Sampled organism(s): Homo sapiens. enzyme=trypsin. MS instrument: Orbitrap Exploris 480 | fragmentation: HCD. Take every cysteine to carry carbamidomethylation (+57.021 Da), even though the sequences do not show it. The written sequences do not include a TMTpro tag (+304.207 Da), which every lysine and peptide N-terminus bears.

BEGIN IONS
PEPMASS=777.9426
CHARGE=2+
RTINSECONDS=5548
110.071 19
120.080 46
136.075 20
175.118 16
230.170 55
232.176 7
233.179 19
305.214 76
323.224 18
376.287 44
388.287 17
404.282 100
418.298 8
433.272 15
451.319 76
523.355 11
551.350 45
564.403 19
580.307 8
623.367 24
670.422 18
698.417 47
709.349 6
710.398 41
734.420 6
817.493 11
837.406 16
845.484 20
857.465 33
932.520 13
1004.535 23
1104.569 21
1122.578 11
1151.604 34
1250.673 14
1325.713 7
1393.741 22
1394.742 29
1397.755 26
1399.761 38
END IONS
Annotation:
451.319  y1 +K
623.367  y3 +GD
710.398  y4 +S
857.465  y5 +F
1004.535  y6 +F
1151.604  y7 +F
404.282  b1 +V
551.350  b2 +F
698.417  b3 +F
845.484  b4 +F
932.520  b5 +S
1104.569  b7 +GD
376.287  a1
523.355  a2
670.422  a3
817.493  a4
120.080  immonium F
305.214  intact tag
What it could be:
* VFFFSGDK: 99%
Molecular formula: C63[13C]14H113N11[15N]4O18 | Calculated monoisotopic mass: 1553.8739 Da | Precursor error: -2.1 ppm | Matched intensity: 63% | Source protein: Vitronectin (VTN, P04004) | Neutral mass: 1553.871 Da | Specificity: one end was not made by the enzyme